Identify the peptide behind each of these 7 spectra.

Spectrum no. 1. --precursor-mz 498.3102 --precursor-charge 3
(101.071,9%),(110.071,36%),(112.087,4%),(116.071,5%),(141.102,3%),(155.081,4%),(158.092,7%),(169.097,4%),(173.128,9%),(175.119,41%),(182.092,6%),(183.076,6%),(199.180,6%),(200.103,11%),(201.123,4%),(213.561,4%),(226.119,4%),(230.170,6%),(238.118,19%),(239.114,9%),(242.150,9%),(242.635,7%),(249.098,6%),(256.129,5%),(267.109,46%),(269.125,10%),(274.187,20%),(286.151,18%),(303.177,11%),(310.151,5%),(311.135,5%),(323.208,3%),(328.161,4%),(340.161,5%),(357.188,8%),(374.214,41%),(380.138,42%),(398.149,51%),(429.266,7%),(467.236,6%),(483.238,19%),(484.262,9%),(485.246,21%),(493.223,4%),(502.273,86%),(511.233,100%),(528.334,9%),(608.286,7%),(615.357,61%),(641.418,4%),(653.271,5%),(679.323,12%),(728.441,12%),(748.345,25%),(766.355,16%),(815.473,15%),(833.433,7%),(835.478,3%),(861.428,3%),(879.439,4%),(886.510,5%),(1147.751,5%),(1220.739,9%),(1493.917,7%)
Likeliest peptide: (+229.16)-AQVLPPLRDVR (fairly confident, 90%)
Modified residues: a TMT 6/10/11-plex tag on the N-terminus
Molecular formula: C64[13C]4H118N19[15N]O17
Intensity explained: 11%
Bonds covered: 5 of 10
Marked peaks:
(101.071,9%) (imm(Q)),(110.071,36%) (n/a),(112.087,4%) (imm(R-NH3)),(116.071,5%) (n/a),(141.102,3%) (n/a),(155.081,4%) (n/a),(158.092,7%) (y1-NH3),(169.097,4%) (n/a),(173.128,9%) (n/a),(175.119,41%) (y1),(182.092,6%) (n/a),(183.076,6%) (n/a),(199.180,6%) (n/a),(200.103,11%) (n/a),(201.123,4%) (n/a),(213.561,4%) (n/a),(226.119,4%) (n/a),(230.170,6%) (tag ion),(238.118,19%) (n/a),(239.114,9%) (n/a),(242.150,9%) (n/a),(242.635,7%) (n/a),(249.098,6%) (n/a),(256.129,5%) (n/a),(267.109,46%) (n/a),(269.125,10%) (n/a),(274.187,20%) (y2),(286.151,18%) (n/a),(303.177,11%) (n/a),(310.151,5%) (n/a),(311.135,5%) (n/a),(323.208,3%) (n/a),(328.161,4%) (n/a),(340.161,5%) (n/a),(357.188,8%) (n/a),(374.214,41%) (n/a),(380.138,42%) (n/a),(398.149,51%) (n/a),(429.266,7%) (b2),(467.236,6%) (n/a),(483.238,19%) (n/a),(484.262,9%) (n/a),(485.246,21%) (n/a),(493.223,4%) (n/a),(502.273,86%) (n/a),(511.233,100%) (n/a),(528.334,9%) (b3),(608.286,7%) (n/a),(615.357,61%) (n/a),(641.418,4%) (b4),(653.271,5%) (n/a),(679.323,12%) (n/a),(728.441,12%) (n/a),(748.345,25%) (n/a),(766.355,16%) (n/a),(815.473,15%) (n/a),(833.433,7%) (n/a),(835.478,3%) (y7-NH3),(861.428,3%) (n/a),(879.439,4%) (n/a),(886.510,5%) (n/a),(1147.751,5%) (n/a),(1220.739,9%) (n/a),(1493.917,7%) (n/a)

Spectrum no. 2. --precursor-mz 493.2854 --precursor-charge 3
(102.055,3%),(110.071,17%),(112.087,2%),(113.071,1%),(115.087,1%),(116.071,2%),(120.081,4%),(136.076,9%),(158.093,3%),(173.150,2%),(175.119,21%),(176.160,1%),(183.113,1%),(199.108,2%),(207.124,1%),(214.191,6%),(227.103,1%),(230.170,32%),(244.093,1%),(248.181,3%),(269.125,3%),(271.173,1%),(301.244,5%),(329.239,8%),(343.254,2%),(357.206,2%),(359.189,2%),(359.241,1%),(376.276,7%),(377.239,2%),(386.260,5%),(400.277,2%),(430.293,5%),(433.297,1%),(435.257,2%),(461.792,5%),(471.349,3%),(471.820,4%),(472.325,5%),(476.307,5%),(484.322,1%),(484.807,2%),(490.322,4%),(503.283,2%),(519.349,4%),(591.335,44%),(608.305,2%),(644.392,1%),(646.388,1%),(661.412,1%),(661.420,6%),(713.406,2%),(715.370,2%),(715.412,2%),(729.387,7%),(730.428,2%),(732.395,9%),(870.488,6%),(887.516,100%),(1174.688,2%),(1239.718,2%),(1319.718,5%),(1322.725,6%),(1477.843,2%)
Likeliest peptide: (+229.16)-VFDPEK(+229.16)ER (confident, 98%)
Modified residues: a TMT 6/10/11-plex tag on the N-terminus and a TMT 6/10/11-plex tag on K6
Molecular formula: C61[13C]8H110N14[15N]2O19
Intensity explained: 63%
Bonds covered: 6 of 7
Marked peaks:
(102.055,3%) (imm(E)),(110.071,17%) (n/a),(112.087,2%) (imm(R-NH3)),(113.071,1%) (n/a),(115.087,1%) (n/a),(116.071,2%) (n/a),(120.081,4%) (imm(F)),(136.076,9%) (n/a),(158.093,3%) (y1-NH3),(173.150,2%) (n/a),(175.119,21%) (y1),(176.160,1%) (n/a),(183.113,1%) (n/a),(199.108,2%) (internal PE-CO),(207.124,1%) (n/a),(214.191,6%) (n/a),(227.103,1%) (internal PE),(230.170,32%) (tag ion),(244.093,1%) (n/a),(248.181,3%) (n/a),(269.125,3%) (n/a),(271.173,1%) (n/a),(301.244,5%) (a1),(329.239,8%) (b1),(343.254,2%) (n/a),(357.206,2%) (n/a),(359.189,2%) (n/a),(359.241,1%) (n/a),(376.276,7%) (n/a),(377.239,2%) (n/a),(386.260,5%) (n/a),(400.277,2%) (n/a),(430.293,5%) (n/a),(433.297,1%) (n/a),(435.257,2%) (y5-H2O 2+),(461.792,5%) (n/a),(471.349,3%) (n/a),(471.820,4%) (n/a),(472.325,5%) (n/a),(476.307,5%) (b2),(484.322,1%) (n/a),(484.807,2%) (n/a),(490.322,4%) (n/a),(503.283,2%) (n/a),(519.349,4%) (n/a),(591.335,44%) (b3),(608.305,2%) (n/a),(644.392,1%) (y3-NH3),(646.388,1%) (n/a),(661.412,1%) (n/a),(661.420,6%) (y3),(713.406,2%) (internal PEK(+229.16)E),(715.370,2%) (n/a),(715.412,2%) (n/a),(729.387,7%) (n/a),(730.428,2%) (n/a),(732.395,9%) (n/a),(870.488,6%) (y5-NH3),(887.516,100%) (y5),(1174.688,2%) (b6),(1239.718,2%) (n/a),(1319.718,5%) (n/a),(1322.725,6%) (n/a),(1477.843,2%) (precursor)

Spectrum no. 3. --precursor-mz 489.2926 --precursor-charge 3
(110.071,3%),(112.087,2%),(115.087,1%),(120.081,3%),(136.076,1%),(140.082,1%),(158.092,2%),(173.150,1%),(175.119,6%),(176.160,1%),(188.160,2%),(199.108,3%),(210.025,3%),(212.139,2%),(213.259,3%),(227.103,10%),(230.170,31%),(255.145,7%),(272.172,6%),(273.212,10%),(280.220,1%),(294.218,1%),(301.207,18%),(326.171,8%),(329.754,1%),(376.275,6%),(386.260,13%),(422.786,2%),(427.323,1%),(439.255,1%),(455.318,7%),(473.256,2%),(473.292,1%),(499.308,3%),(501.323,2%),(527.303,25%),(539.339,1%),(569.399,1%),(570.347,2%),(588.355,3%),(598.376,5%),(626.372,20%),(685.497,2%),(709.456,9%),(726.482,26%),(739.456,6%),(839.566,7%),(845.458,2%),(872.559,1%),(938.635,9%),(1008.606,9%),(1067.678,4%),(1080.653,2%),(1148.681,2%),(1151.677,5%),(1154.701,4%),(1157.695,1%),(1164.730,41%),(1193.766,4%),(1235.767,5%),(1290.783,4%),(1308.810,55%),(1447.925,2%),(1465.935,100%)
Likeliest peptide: (+229.16)-LTGSTSSLNK(+229.16) (fairly confident, 90%)
Modified residues: a TMT 6/10/11-plex tag on the N-terminus and a TMT 6/10/11-plex tag on K10
Molecular formula: C57[13C]8H114N14[15N]2O21
Intensity explained: 9%
Bonds covered: 3 of 9
Marked peaks:
(110.071,3%) (n/a),(112.087,2%) (n/a),(115.087,1%) (n/a),(120.081,3%) (n/a),(136.076,1%) (n/a),(140.082,1%) (n/a),(158.092,2%) (n/a),(173.150,1%) (n/a),(175.119,6%) (n/a),(176.160,1%) (n/a),(188.160,2%) (n/a),(199.108,3%) (n/a),(210.025,3%) (n/a),(212.139,2%) (n/a),(213.259,3%) (n/a),(227.103,10%) (n/a),(230.170,31%) (tag ion),(255.145,7%) (n/a),(272.172,6%) (n/a),(273.212,10%) (n/a),(280.220,1%) (n/a),(294.218,1%) (n/a),(301.207,18%) (n/a),(326.171,8%) (n/a),(329.754,1%) (n/a),(376.275,6%) (y1),(386.260,13%) (n/a),(422.786,2%) (n/a),(427.323,1%) (n/a),(439.255,1%) (n/a),(455.318,7%) (n/a),(473.256,2%) (n/a),(473.292,1%) (y2-NH3),(499.308,3%) (n/a),(501.323,2%) (b3),(527.303,25%) (n/a),(539.339,1%) (n/a),(569.399,1%) (n/a),(570.347,2%) (b4-H2O),(588.355,3%) (b4),(598.376,5%) (n/a),(626.372,20%) (n/a),(685.497,2%) (n/a),(709.456,9%) (n/a),(726.482,26%) (n/a),(739.456,6%) (n/a),(839.566,7%) (n/a),(845.458,2%) (b7-H2O),(872.559,1%) (n/a),(938.635,9%) (n/a),(1008.606,9%) (n/a),(1067.678,4%) (n/a),(1080.653,2%) (n/a),(1148.681,2%) (n/a),(1151.677,5%) (n/a),(1154.701,4%) (n/a),(1157.695,1%) (n/a),(1164.730,41%) (n/a),(1193.766,4%) (n/a),(1235.767,5%) (n/a),(1290.783,4%) (n/a),(1308.810,55%) (n/a),(1447.925,2%) (n/a),(1465.935,100%) (n/a)

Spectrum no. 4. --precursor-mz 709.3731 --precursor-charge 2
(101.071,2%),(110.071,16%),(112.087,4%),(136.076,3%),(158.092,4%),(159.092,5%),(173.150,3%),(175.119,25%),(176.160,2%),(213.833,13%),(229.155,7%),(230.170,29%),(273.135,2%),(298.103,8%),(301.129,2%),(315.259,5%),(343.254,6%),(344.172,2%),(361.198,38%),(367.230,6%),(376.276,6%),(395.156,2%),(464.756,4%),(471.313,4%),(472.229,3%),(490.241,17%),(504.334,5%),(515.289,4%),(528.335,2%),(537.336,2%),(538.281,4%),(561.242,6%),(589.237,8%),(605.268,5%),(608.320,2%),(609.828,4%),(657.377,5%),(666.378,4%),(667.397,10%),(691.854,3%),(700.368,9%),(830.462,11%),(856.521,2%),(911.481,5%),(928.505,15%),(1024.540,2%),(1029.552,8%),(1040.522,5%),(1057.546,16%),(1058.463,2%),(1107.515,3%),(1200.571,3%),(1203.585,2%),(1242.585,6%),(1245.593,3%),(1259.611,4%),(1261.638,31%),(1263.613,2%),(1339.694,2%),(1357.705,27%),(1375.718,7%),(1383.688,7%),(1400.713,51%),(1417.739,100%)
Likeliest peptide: (+229.16)-LQGERDEWR (confident, 99%)
Modified residues: a TMT 6/10/11-plex tag on the N-terminus
Molecular formula: C58[13C]4H97N18[15N]O19
Intensity explained: 53%
Bonds covered: 8 of 8
Marked peaks:
(101.071,2%) (imm(Q)),(110.071,16%) (n/a),(112.087,4%) (imm(R-NH3)),(136.076,3%) (n/a),(158.092,4%) (y1-NH3),(159.092,5%) (imm(W)),(173.150,3%) (n/a),(175.119,25%) (y1),(176.160,2%) (n/a),(213.833,13%) (n/a),(229.155,7%) (n/a),(230.170,29%) (tag ion),(273.135,2%) (n/a),(298.103,8%) (n/a),(301.129,2%) (n/a),(315.259,5%) (a1),(343.254,6%) (b1),(344.172,2%) (y2-NH3),(361.198,38%) (y2),(367.230,6%) (n/a),(376.276,6%) (n/a),(395.156,2%) (n/a),(464.756,4%) (b6 2+),(471.313,4%) (b2),(472.229,3%) (y3-H2O),(490.241,17%) (y3),(504.334,5%) (n/a),(515.289,4%) (n/a),(528.335,2%) (b3),(537.336,2%) (n/a),(538.281,4%) (n/a),(561.242,6%) (n/a),(589.237,8%) (n/a),(605.268,5%) (y4),(608.320,2%) (n/a),(609.828,4%) (n/a),(657.377,5%) (b4),(666.378,4%) (n/a),(667.397,10%) (n/a),(691.854,3%) (n/a),(700.368,9%) (precursor-H2O 2+),(830.462,11%) (n/a),(856.521,2%) (n/a),(911.481,5%) (b6-NH3),(928.505,15%) (b6),(1024.540,2%) (n/a),(1029.552,8%) (a7),(1040.522,5%) (b7-NH3),(1057.546,16%) (b7),(1058.463,2%) (y8-NH3),(1107.515,3%) (n/a),(1200.571,3%) (n/a),(1203.585,2%) (n/a),(1242.585,6%) (n/a),(1245.593,3%) (n/a),(1259.611,4%) (n/a),(1261.638,31%) (n/a),(1263.613,2%) (n/a),(1339.694,2%) (n/a),(1357.705,27%) (n/a),(1375.718,7%) (n/a),(1383.688,7%) (n/a),(1400.713,51%) (n/a),(1417.739,100%) (precursor)

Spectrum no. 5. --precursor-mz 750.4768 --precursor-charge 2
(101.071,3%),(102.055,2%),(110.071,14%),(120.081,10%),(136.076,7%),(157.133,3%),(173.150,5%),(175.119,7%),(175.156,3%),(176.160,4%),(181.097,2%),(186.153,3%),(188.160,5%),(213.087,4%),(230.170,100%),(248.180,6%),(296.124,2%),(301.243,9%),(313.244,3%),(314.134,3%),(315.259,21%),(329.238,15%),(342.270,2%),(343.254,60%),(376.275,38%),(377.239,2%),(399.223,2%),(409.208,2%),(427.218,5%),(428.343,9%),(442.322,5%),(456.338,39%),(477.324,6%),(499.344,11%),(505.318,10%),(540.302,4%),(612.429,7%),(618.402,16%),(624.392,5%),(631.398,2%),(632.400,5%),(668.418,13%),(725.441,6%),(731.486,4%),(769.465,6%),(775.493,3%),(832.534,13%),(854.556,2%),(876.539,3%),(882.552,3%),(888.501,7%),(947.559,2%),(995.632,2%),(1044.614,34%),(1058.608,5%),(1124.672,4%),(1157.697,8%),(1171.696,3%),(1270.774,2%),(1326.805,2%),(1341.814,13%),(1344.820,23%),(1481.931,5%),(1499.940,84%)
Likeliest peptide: (+229.16)-LLPDTILEK(+229.16) (confident, 99%)
Modified residues: a TMT 6/10/11-plex tag on the N-terminus and a TMT 6/10/11-plex tag on K9
Molecular formula: C64[13C]8H124N12[15N]2O19
Intensity explained: 68%
Bonds covered: 8 of 8
Marked peaks:
(101.071,3%) (n/a),(102.055,2%) (imm(E)),(110.071,14%) (n/a),(120.081,10%) (n/a),(136.076,7%) (n/a),(157.133,3%) (n/a),(173.150,5%) (n/a),(175.119,7%) (n/a),(175.156,3%) (n/a),(176.160,4%) (n/a),(181.097,2%) (n/a),(186.153,3%) (n/a),(188.160,5%) (n/a),(213.087,4%) (n/a),(230.170,100%) (tag ion),(248.180,6%) (n/a),(296.124,2%) (internal PDT-H2O),(301.243,9%) (n/a),(313.244,3%) (n/a),(314.134,3%) (internal PDT),(315.259,21%) (a1),(329.238,15%) (n/a),(342.270,2%) (n/a),(343.254,60%) (b1),(376.275,38%) (y1),(377.239,2%) (n/a),(399.223,2%) (n/a),(409.208,2%) (n/a),(427.218,5%) (internal LPDT),(428.343,9%) (a2),(442.322,5%) (n/a),(456.338,39%) (b2),(477.324,6%) (n/a),(499.344,11%) (n/a),(505.318,10%) (y2),(540.302,4%) (internal PDTIL),(612.429,7%) (n/a),(618.402,16%) (y3),(624.392,5%) (n/a),(631.398,2%) (n/a),(632.400,5%) (n/a),(668.418,13%) (b4),(725.441,6%) (n/a),(731.486,4%) (y4),(769.465,6%) (b5),(775.493,3%) (n/a),(832.534,13%) (y5),(854.556,2%) (a6),(876.539,3%) (n/a),(882.552,3%) (b6),(888.501,7%) (n/a),(947.559,2%) (y6),(995.632,2%) (b7),(1044.614,34%) (y7),(1058.608,5%) (n/a),(1124.672,4%) (b8),(1157.697,8%) (y8),(1171.696,3%) (n/a),(1270.774,2%) (n/a),(1326.805,2%) (n/a),(1341.814,13%) (n/a),(1344.820,23%) (n/a),(1481.931,5%) (n/a),(1499.940,84%) (precursor)

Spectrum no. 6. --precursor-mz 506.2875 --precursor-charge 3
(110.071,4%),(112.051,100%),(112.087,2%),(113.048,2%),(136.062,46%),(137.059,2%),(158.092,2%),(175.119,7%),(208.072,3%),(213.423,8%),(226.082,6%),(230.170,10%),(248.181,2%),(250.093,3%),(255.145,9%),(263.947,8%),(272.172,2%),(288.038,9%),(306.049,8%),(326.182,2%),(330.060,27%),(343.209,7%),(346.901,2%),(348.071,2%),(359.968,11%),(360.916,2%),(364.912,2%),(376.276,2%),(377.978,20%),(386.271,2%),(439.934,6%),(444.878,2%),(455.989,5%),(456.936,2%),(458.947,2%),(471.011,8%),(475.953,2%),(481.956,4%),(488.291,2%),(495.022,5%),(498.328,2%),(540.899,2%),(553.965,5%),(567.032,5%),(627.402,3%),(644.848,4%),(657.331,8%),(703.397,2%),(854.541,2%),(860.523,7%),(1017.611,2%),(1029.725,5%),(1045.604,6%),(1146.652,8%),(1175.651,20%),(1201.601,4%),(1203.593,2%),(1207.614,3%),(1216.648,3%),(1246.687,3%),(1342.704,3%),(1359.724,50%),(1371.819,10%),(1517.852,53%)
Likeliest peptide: (+229.16)-ASK(+229.16)DGGAEAPR (fairly confident, 90%)
Modified residues: a TMT 6/10/11-plex tag on the N-terminus and a TMT 6/10/11-plex tag on K3
Molecular formula: C58[13C]8H111N17[15N]2O21
Intensity explained: 12%
Bonds covered: 6 of 10
Marked peaks:
(110.071,4%) (n/a),(112.051,100%) (n/a),(112.087,2%) (imm(R-NH3)),(113.048,2%) (n/a),(136.062,46%) (n/a),(137.059,2%) (n/a),(158.092,2%) (y1-NH3),(175.119,7%) (y1),(208.072,3%) (n/a),(213.423,8%) (n/a),(226.082,6%) (n/a),(230.170,10%) (tag ion),(248.181,2%) (n/a),(250.093,3%) (n/a),(255.145,9%) (y2-NH3),(263.947,8%) (n/a),(272.172,2%) (y2),(288.038,9%) (n/a),(306.049,8%) (n/a),(326.182,2%) (y3-NH3),(330.060,27%) (n/a),(343.209,7%) (y3),(346.901,2%) (n/a),(348.071,2%) (n/a),(359.968,11%) (n/a),(360.916,2%) (n/a),(364.912,2%) (n/a),(376.276,2%) (n/a),(377.978,20%) (n/a),(386.271,2%) (n/a),(439.934,6%) (n/a),(444.878,2%) (n/a),(455.989,5%) (n/a),(456.936,2%) (n/a),(458.947,2%) (n/a),(471.011,8%) (n/a),(475.953,2%) (n/a),(481.956,4%) (n/a),(488.291,2%) (n/a),(495.022,5%) (n/a),(498.328,2%) (n/a),(540.899,2%) (n/a),(553.965,5%) (n/a),(567.032,5%) (n/a),(627.402,3%) (n/a),(644.848,4%) (n/a),(657.331,8%) (y7),(703.397,2%) (n/a),(854.541,2%) (n/a),(860.523,7%) (b4),(1017.611,2%) (a7),(1029.725,5%) (n/a),(1045.604,6%) (b7),(1146.652,8%) (n/a),(1175.651,20%) (n/a),(1201.601,4%) (n/a),(1203.593,2%) (n/a),(1207.614,3%) (n/a),(1216.648,3%) (y10),(1246.687,3%) (n/a),(1342.704,3%) (n/a),(1359.724,50%) (n/a),(1371.819,10%) (n/a),(1517.852,53%) (n/a)

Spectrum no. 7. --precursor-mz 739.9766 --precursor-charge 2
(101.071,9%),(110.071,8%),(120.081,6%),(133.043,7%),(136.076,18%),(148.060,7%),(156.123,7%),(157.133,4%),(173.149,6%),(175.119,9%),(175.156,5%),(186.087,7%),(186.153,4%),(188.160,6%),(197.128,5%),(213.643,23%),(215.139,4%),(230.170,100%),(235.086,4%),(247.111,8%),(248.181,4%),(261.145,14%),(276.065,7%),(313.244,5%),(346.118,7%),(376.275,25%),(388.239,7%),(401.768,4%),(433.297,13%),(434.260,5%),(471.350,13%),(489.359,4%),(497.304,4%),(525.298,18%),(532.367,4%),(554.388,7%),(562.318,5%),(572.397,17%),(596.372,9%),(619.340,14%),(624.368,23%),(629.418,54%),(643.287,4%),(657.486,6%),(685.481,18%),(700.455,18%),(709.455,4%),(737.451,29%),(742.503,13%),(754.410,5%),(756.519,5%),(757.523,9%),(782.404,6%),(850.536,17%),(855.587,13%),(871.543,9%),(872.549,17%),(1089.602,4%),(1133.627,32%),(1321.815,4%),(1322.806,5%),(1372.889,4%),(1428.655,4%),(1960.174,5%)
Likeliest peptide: (+229.16)-GTHVIIPVGK(+229.16) (confident, 99%)
Modified residues: a TMT 6/10/11-plex tag on the N-terminus and a TMT 6/10/11-plex tag on K10
Molecular formula: C63[13C]8H121N15[15N]2O16
Intensity explained: 46%
Bonds covered: 8 of 9
Marked peaks:
(101.071,9%) (n/a),(110.071,8%) (imm(H)),(120.081,6%) (n/a),(133.043,7%) (n/a),(136.076,18%) (n/a),(148.060,7%) (n/a),(156.123,7%) (n/a),(157.133,4%) (n/a),(173.149,6%) (n/a),(175.119,9%) (n/a),(175.156,5%) (n/a),(186.087,7%) (n/a),(186.153,4%) (n/a),(188.160,6%) (n/a),(197.128,5%) (n/a),(213.643,23%) (n/a),(215.139,4%) (n/a),(230.170,100%) (tag ion),(235.086,4%) (n/a),(247.111,8%) (n/a),(248.181,4%) (n/a),(261.145,14%) (n/a),(276.065,7%) (n/a),(313.244,5%) (n/a),(346.118,7%) (n/a),(376.275,25%) (y1),(388.239,7%) (b2),(401.768,4%) (n/a),(433.297,13%) (y2),(434.260,5%) (n/a),(471.350,13%) (n/a),(489.359,4%) (n/a),(497.304,4%) (a3),(525.298,18%) (b3),(532.367,4%) (y3),(554.388,7%) (n/a),(562.318,5%) (n/a),(572.397,17%) (n/a),(596.372,9%) (a4),(619.340,14%) (n/a),(624.368,23%) (b4),(629.418,54%) (y4),(643.287,4%) (n/a),(657.486,6%) (n/a),(685.481,18%) (n/a),(700.455,18%) (n/a),(709.455,4%) (a5),(737.451,29%) (b5),(742.503,13%) (y5),(754.410,5%) (n/a),(756.519,5%) (n/a),(757.523,9%) (n/a),(782.404,6%) (n/a),(850.536,17%) (b6),(855.587,13%) (y6),(871.543,9%) (n/a),(872.549,17%) (n/a),(1089.602,4%) (n/a),(1133.627,32%) (n/a),(1321.815,4%) (n/a),(1322.806,5%) (n/a),(1372.889,4%) (n/a),(1428.655,4%) (n/a),(1960.174,5%) (n/a)

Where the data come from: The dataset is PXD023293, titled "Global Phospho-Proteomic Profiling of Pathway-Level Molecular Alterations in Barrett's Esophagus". Sample source (organism): Homo sapiens. For digestion, trypsin was used. Instrument used: Q Exactive HF-X. Fragment peaks have been charge-reduced to 1+ wherever their charge could be determined.